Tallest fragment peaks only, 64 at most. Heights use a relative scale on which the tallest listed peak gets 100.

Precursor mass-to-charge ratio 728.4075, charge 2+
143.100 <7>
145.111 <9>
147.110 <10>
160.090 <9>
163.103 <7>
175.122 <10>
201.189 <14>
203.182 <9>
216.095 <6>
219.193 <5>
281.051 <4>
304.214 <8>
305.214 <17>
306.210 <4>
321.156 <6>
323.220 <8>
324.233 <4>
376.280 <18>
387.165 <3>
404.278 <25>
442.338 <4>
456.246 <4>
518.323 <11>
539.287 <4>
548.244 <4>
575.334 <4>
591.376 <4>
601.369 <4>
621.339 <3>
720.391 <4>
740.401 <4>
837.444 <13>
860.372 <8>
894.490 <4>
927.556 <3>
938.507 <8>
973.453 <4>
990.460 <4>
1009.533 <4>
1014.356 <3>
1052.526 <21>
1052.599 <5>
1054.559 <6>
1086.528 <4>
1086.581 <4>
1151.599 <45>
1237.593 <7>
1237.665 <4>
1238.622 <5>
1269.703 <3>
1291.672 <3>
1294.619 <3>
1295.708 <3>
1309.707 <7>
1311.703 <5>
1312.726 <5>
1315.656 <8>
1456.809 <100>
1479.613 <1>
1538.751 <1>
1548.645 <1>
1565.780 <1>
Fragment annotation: b1 at 404.278, y9 at 1052.526, a1 at 376.280, tag ion at 305.214, y7 at 837.444, b2 at 518.323, y1 at 175.122, y8 at 938.507, y2-NH3 at 321.156, a3 at 591.376, b3-H2O at 601.369, y6 at 740.401, y5-H2O at 621.339
Hits:
1. (itraq8)-VNTPTTTVYR	secure, 99%
Explained intensity: 27%; Bonds covered: 5 of 9; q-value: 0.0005; Organism: Homo sapiens; Stretches of unproven order: T5-Y9

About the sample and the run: Sampled organism(s): Homo sapiens. Recorded for this sample: strain: Calu-3; material: cells. Proteins were cut into peptides with trypsin. MS instrument: TripleTOF 5600.